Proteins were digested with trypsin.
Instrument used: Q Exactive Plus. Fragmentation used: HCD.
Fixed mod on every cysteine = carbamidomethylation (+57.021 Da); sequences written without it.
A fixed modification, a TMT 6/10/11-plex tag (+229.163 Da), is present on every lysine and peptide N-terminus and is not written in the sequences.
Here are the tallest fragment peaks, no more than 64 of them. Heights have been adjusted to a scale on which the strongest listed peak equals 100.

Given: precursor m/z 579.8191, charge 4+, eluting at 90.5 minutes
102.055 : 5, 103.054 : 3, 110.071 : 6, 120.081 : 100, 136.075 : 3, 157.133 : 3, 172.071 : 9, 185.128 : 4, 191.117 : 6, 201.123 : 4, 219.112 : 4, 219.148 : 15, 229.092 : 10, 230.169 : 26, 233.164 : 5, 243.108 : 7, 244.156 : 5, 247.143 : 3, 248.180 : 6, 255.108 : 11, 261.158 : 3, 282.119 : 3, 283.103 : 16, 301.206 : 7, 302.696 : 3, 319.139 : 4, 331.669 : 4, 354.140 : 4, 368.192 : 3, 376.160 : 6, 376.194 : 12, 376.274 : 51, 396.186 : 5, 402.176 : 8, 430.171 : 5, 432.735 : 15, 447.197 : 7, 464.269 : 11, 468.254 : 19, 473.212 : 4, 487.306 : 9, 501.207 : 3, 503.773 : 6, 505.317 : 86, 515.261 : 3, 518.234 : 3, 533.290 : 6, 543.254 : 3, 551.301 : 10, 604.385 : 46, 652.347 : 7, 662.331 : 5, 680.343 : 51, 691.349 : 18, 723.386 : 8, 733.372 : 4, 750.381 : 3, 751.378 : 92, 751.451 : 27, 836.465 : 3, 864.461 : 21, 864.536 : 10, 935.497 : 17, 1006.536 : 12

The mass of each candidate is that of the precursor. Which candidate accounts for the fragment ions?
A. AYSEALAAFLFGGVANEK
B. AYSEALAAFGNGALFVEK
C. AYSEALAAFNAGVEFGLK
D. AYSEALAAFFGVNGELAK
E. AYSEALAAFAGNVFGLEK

B - AYSEALAAFGNGALFVEK. The b and y ions that match come to 10 for A, 14 for B, 9 for C, 9 for D and 10 for E.

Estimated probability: 99%
Peak assignments: 102.055 is imm(E), 120.081 is imm(F), 136.075 is imm(Y), 157.133 is int. AL-CO, 172.071 is int. GN, 185.128 is int. AL, 191.117 is int. AF-CO, 219.112 is int. AF, 219.148 is int. FV-CO, 229.092 is int. GNG, 230.169 is whole tag, 233.164 is int. LF-CO, 243.108 is int. NGA, 244.156 is y2-H2O²⁺, 247.143 is int. FV, 261.158 is int. LF, 301.206 is b1, 302.696 is y3²⁺, 319.139 is int. FGN, 376.160 is int. FGNG, 376.274 is y1, 464.269 is b2, 487.306 is y2-H2O, 505.317 is y2, 533.290 is b3-H2O, 551.301 is b3, 604.385 is y3, 652.347 is a4, 662.331 is b4-H2O, 680.343 is b4, 723.386 is a5, 733.372 is b5-H2O, 751.378 is b5, 751.451 is y4, 836.465 is a6, 864.461 is b6, 864.536 is y5, 935.497 is b7, 1006.536 is b8